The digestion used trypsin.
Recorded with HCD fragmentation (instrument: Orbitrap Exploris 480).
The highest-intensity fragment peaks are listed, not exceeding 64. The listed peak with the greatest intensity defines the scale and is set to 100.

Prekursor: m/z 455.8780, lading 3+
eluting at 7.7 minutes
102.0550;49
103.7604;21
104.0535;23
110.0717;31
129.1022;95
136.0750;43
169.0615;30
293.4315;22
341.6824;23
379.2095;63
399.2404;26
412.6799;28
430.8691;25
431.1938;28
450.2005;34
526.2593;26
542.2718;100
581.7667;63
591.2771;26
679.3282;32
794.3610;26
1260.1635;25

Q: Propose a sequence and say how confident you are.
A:
- GQEKEDHYFGR - 99%

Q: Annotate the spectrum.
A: 379.2095 [y_3], 542.2718 [y_4], 679.3282 [y_5], 794.3610 [y_6], 526.2593 [y_8(2+)], 412.6799 [b_7(2+)], 581.7667 [y_9-H2O(2+)], 169.0615 [b_2-NH3], 450.2005 [prec-NH3(3+)], 102.0550 [Imm-E], 110.0717 [Imm-H], 136.0750 [Imm-Y]